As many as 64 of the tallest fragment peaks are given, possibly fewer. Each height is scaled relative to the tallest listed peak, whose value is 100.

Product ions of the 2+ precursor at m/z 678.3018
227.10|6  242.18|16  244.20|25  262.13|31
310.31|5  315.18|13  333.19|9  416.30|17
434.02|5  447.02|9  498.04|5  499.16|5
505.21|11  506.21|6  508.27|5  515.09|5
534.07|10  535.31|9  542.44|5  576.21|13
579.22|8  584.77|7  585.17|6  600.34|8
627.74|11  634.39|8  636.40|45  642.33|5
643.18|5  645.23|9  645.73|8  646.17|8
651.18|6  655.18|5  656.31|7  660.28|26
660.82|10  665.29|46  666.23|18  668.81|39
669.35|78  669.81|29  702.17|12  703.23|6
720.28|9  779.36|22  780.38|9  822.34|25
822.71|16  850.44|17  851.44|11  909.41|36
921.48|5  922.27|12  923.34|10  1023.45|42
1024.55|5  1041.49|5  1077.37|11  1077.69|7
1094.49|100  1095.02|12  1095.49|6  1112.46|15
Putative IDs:
#1 TC[Carbamidomethyl]ANSWGYTAPK (confidence 99%)
Mods: carbamidomethylation on C2; Elemental formula: C59H86N16O19S; Theoretical neutral mass: 1354.5976 Da; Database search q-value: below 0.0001; Taxon: Prymnesium parvum; Residues the ladder does not order: P11-K12
Assigned peaks:
* 227.10 = y2-NH3
* 244.20 = y2
* 262.13 = b2
* 315.18 = y3 or b3-H2O
* 333.19 = b3
* 416.30 = y4
* 447.02 = b4
* 534.07 = b5
* 579.22 = y5
* 627.74 = y11^2
* 636.40 = y6
* 669.35 = prec-H2O^2
* 702.17 = b6-H2O
* 720.28 = b6
* 822.34 = y7
* 909.41 = y8
* 922.27 = b8-H2O
* 1023.45 = y9
* 1041.49 = b9
* 1094.49 = y10
* 1112.46 = b10

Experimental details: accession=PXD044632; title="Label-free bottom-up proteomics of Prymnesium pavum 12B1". Species: Prymnesium parvum. Experimental condition: strain: 12B1; material: lyophilized cell pellet; extract: tryptic peptides (urea/SDS lysate). Digestion enzyme: trypsin. Note that the data were acquired on Orbitrap Fusion with CID fragmentation. Fragment tolerance: 0.5 m/z.